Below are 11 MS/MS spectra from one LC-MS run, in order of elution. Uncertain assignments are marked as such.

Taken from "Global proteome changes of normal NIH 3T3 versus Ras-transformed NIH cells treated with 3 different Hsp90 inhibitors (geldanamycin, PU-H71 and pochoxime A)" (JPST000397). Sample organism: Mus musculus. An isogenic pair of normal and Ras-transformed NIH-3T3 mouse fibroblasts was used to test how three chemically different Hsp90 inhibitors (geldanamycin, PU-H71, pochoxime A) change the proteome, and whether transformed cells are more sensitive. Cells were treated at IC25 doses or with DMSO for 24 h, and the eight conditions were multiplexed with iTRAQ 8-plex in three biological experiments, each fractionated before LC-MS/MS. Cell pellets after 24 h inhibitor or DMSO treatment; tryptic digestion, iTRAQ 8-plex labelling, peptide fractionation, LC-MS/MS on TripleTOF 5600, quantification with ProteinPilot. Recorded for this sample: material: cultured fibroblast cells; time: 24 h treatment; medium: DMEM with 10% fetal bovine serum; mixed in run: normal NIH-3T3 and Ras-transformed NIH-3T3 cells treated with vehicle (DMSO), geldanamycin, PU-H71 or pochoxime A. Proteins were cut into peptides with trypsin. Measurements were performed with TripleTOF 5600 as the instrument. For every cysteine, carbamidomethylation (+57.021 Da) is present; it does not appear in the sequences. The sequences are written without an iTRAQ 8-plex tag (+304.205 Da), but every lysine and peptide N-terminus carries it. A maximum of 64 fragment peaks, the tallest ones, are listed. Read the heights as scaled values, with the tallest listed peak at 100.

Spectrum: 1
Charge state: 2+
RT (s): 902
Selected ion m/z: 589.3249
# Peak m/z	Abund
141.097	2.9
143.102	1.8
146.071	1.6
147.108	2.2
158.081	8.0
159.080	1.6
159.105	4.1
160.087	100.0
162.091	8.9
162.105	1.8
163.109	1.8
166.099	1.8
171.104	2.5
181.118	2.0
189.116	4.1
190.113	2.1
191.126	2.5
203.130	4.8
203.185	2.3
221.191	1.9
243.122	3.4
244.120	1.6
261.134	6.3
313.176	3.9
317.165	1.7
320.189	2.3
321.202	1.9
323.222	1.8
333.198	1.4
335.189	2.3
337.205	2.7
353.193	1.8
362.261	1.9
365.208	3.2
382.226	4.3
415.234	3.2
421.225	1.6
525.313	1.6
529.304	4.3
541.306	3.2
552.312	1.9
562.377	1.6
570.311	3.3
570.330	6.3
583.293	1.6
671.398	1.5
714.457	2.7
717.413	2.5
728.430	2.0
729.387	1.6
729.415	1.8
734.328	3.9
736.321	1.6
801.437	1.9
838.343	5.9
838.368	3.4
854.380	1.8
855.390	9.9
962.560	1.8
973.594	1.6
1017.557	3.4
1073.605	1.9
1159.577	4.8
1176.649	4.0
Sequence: no reliable match
Observed mass: 1176.635 Da

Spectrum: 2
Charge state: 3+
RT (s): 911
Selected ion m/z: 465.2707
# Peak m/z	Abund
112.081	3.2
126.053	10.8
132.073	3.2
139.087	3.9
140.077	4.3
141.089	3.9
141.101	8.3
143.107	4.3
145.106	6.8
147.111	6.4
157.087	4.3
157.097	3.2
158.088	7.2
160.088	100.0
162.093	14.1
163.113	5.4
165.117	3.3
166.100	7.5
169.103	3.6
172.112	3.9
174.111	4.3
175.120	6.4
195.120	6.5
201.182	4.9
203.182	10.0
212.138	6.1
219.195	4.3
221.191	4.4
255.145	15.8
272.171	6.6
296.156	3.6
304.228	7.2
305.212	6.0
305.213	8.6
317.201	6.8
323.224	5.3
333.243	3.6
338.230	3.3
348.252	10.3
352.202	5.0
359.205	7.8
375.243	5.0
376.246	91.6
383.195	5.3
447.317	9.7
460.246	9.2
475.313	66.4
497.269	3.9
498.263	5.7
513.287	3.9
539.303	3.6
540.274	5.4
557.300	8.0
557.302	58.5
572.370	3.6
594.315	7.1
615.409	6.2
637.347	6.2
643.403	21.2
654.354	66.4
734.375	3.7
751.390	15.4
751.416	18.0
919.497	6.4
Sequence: unknown
Observed mass: 1392.790 Da

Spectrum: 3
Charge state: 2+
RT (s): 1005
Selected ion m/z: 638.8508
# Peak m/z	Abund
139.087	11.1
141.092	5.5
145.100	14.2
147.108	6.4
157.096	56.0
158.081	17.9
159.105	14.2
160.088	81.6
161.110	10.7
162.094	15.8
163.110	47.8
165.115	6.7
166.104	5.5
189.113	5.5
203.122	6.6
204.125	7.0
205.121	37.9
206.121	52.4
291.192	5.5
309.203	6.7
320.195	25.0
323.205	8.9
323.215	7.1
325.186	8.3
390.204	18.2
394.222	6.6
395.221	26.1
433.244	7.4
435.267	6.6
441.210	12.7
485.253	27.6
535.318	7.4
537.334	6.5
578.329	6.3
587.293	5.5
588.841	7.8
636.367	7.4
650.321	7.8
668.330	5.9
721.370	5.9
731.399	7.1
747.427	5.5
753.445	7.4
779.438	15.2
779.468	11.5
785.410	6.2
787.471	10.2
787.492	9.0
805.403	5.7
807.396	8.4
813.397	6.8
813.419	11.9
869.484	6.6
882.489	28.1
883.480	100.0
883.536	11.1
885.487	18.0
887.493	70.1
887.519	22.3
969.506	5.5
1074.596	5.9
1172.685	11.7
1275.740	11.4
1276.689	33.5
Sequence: unknown
Observed mass: 1275.687 Da

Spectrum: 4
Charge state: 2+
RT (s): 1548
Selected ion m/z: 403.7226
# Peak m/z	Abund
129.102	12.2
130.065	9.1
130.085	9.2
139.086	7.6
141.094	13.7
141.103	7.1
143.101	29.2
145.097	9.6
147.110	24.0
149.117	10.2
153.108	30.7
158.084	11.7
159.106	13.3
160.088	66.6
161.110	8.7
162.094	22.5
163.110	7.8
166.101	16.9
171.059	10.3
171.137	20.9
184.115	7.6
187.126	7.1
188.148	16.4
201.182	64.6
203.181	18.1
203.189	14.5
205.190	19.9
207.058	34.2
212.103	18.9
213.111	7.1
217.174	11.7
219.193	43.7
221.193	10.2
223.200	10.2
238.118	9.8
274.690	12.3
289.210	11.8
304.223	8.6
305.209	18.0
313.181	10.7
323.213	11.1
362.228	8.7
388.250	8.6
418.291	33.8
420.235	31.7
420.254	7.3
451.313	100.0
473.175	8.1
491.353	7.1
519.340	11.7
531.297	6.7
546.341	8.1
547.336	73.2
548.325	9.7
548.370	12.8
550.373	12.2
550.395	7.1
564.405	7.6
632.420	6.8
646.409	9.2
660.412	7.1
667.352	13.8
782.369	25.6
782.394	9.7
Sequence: unassigned
Observed mass: 805.431 Da

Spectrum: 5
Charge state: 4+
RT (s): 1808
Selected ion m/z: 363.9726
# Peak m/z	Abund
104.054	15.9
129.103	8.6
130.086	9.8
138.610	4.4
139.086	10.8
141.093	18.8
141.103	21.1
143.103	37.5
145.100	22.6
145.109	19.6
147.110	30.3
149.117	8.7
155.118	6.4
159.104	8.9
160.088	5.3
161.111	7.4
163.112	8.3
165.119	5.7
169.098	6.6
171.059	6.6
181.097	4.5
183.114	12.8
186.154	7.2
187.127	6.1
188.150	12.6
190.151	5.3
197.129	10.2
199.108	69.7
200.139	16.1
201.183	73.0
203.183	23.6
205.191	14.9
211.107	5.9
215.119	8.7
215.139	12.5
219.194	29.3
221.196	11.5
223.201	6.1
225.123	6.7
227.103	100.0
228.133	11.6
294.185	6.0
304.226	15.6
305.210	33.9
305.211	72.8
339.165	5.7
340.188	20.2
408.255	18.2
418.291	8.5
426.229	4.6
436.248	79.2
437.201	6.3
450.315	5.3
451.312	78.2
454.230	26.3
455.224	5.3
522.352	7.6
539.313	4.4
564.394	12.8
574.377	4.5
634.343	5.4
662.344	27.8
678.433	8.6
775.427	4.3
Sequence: MPEINIK
Assignment confidence: 90%
Modifications: only the fixed ones
Precursor mass error: -1.3 ppm
Explained intensity: 24%
Protein's organism: Mus musculus
Observed mass: 1451.861 Da
Fragment annotation:
m/z 104.054: Imm-M
m/z 305.210: cleaved tag
m/z 408.255: a1
m/z 436.248: b1
m/z 451.312: y1
m/z 564.394: y2
m/z 634.343: a3
m/z 662.344: b3
m/z 678.433: y3
m/z 775.427: b4

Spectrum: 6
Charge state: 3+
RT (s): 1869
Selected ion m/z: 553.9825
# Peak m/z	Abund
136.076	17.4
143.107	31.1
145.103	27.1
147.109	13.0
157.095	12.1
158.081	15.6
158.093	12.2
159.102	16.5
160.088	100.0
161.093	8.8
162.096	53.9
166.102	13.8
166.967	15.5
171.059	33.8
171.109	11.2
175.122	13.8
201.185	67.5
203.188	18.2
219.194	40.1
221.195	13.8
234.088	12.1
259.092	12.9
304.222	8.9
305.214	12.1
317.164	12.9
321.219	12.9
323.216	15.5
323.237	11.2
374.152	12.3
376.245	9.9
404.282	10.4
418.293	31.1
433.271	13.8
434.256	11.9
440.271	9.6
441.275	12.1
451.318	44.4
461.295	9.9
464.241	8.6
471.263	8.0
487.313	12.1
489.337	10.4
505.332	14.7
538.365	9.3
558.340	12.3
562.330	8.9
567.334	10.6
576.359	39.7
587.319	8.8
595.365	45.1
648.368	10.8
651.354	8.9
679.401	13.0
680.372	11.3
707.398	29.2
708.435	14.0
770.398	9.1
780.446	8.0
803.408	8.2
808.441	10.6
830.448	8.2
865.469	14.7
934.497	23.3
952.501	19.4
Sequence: LSAMTGSIGSK
Assignment confidence: 95%
Modifications: only the fixed ones
Precursor mass error: -13.8 ppm
Explained intensity: 26%
Protein's organism: Mus musculus
Observed mass: 1658.926 Da
Fragment annotation:
m/z 418.293: b1
m/z 451.318: y1
m/z 487.313: b2-H2O
m/z 505.332: b2
m/z 558.340: b3-H2O
m/z 576.359: b3
m/z 595.365: y3
m/z 679.401: a4
m/z 707.398: b4
m/z 808.441: b5
m/z 865.469: b6
m/z 934.497: b7-H2O
m/z 952.501: b7

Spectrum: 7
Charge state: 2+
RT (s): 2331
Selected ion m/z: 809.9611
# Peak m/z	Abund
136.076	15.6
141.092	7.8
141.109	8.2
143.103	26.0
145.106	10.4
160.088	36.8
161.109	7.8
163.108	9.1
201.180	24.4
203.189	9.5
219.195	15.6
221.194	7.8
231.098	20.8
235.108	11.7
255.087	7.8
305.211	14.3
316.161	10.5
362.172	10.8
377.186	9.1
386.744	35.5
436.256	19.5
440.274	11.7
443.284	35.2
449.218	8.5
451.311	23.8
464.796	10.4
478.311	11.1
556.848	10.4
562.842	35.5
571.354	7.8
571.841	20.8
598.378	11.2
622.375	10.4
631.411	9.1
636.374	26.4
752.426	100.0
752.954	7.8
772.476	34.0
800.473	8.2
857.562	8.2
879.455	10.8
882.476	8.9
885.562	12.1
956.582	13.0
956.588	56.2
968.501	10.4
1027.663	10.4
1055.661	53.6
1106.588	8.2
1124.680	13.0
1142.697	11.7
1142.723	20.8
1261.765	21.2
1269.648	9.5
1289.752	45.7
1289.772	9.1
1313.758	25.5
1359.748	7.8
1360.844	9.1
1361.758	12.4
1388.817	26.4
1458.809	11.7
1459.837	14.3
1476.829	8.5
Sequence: unassigned
Observed mass: 1617.908 Da

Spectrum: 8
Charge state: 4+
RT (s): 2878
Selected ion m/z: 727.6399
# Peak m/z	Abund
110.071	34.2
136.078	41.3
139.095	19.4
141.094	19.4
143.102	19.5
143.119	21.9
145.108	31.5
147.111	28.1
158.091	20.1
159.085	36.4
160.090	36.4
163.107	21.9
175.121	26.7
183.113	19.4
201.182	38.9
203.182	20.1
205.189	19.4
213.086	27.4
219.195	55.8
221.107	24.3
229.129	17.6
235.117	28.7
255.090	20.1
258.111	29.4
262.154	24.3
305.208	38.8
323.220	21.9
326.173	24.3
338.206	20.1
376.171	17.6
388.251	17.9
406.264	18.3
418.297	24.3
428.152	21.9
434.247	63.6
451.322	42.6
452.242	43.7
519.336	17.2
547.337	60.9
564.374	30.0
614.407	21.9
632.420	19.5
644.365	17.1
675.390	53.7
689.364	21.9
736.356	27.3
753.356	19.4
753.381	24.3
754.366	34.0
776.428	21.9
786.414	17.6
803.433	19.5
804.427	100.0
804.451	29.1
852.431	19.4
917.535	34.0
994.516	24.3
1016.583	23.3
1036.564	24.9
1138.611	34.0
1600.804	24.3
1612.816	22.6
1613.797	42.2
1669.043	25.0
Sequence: unknown
Observed mass: 2906.530 Da

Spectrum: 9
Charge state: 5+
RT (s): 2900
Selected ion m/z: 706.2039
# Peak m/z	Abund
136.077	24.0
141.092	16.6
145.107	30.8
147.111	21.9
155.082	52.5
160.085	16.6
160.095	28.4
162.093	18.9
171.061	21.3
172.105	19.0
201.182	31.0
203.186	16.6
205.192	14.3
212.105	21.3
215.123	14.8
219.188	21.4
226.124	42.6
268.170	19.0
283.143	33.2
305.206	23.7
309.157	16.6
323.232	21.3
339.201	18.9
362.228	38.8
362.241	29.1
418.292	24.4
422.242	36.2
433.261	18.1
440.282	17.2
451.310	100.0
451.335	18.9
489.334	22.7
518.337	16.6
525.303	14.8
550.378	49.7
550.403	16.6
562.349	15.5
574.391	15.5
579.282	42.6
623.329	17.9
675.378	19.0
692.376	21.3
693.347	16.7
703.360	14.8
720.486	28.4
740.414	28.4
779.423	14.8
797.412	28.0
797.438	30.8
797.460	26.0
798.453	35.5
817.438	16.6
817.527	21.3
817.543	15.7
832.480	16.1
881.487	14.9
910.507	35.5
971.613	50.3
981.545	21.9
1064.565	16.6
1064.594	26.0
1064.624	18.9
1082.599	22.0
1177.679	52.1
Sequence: GPPPSGIATLVSGIAGGGAPGQAPGALPGPGLVK
Assignment confidence: 90%
Modifications: only the fixed ones
Precursor mass error: -8.5 ppm
Explained intensity: 33%
Protein's organism: Mus musculus
Observed mass: 3525.983 Da
Fragment annotation:
m/z 305.206: cleaved tag
m/z 362.228: b1
m/z 451.310: y1
m/z 550.378: y2
m/z 720.486: y4
m/z 740.414: b5
m/z 779.423: b6-H2O
m/z 797.438: b6
m/z 817.543: y5
m/z 910.507: b7
m/z 971.613: y7
m/z 981.545: b8
m/z 1064.594: b9-H2O
m/z 1082.599: b9
m/z 1177.679: b10-H2O

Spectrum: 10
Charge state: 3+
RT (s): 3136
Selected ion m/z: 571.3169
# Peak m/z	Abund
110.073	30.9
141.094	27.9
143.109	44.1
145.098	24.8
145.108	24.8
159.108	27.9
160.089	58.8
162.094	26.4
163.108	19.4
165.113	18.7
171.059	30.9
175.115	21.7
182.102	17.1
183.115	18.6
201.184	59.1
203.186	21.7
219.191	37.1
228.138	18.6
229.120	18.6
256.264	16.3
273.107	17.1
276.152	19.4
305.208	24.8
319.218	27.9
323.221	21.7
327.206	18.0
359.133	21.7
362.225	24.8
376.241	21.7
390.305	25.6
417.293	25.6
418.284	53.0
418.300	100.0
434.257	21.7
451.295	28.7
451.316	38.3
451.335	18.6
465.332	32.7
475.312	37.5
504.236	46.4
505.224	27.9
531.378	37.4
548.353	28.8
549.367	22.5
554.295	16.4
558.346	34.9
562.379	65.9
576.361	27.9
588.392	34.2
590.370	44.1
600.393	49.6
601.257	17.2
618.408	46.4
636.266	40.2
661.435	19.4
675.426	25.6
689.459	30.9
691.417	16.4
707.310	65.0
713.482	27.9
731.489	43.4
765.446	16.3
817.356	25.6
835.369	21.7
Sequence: no reliable match
Observed mass: 1710.929 Da

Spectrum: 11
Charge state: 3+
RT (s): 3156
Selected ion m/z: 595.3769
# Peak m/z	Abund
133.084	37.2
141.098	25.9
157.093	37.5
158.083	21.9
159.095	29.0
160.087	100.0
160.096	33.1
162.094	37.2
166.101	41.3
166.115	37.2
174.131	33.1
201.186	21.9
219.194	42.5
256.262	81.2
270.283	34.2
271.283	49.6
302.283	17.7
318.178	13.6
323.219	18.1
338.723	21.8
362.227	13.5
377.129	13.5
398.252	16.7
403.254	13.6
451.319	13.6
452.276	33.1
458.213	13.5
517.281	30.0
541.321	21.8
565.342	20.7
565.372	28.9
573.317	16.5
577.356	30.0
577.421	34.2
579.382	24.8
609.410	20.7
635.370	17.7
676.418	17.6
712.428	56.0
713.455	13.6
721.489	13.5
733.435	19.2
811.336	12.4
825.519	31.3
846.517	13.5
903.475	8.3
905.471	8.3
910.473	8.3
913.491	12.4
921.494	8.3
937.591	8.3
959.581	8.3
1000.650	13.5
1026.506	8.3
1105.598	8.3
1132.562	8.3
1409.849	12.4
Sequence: FLFLLLGPAGK
Assignment confidence: 65%
Observed mass: 1783.109 Da
Fragment annotation:
m/z 338.723: y4 2+
m/z 451.319: y1
m/z 452.276: b1
m/z 565.372: b2
m/z 579.382: y3
m/z 676.418: y4
m/z 712.428: b3
m/z 825.519: b4